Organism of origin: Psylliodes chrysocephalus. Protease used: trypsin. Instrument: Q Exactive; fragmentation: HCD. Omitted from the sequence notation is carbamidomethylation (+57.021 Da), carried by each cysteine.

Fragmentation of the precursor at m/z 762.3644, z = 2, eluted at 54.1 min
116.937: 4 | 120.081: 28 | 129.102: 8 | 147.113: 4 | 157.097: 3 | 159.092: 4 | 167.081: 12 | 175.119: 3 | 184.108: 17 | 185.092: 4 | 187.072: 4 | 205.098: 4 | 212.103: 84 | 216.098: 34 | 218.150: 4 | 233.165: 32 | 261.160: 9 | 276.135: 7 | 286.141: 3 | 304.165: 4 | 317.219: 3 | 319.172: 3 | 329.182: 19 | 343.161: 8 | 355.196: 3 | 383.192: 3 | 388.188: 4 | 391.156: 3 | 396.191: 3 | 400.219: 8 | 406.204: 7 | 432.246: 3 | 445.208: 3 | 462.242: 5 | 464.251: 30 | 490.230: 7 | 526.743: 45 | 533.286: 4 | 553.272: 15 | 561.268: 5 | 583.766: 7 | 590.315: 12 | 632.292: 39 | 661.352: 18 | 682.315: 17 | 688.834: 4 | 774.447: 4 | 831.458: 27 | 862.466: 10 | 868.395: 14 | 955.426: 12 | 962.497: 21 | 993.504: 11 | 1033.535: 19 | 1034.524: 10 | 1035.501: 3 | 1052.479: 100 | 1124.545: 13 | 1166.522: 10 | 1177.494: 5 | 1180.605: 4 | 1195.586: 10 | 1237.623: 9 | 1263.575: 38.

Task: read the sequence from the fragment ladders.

A precursor at m/z 762.3644 with charge 2+ means a neutral mass of 1522.714 Da.

Reading the y ions from the C-terminus, with water plus a proton (19.018) as the start:
y1 175.119: +156.101 = R
y3 319.172: +144.053 = perhaps G + S (order unknown)
y4 406.204: +87.032 = S
y5 553.272: +147.068 = F
y6 682.315: +129.043 = E
y7 868.395: +186.080 = W
y8 955.426: +87.031 = S
y9 1052.479: +97.053 = P
y10 1166.522: +114.043 = N
y11 1263.575: +97.053 = P
Difference between MH+ and the last y ion: 260.15 = perhaps F + L/I (order unknown)

These steps get as far as <gap 260.15>PNPSWEFS<gap 144.053>R, leaving the gaps open.

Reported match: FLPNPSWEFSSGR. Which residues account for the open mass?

- FL: calculated 260.152, observed 260.15
- SG: calculated 144.053, observed 144.053
Peptide mass: 1522.720 Da (calculated).

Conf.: secure, 99%
Identified fragments: 175.119 y1; 319.172 y3; 406.204 y4; 553.272 y5; 682.315 y6; 868.395 y7; 955.426 y8; 1052.479 y9; 526.743 y9^2; 1166.522 y10; 583.766 y10^2; 1263.575 y11; 632.292 y11^2; 688.834 y12^2; 261.160 b2; 233.165 a2; 157.097 int(PS-CO); 167.081 int(PS-H2O); 184.108 int(PN-CO); 185.092 int(PS); 212.103 int(PN); 396.191 int(PNPS); 120.081 imm F; 159.092 imm W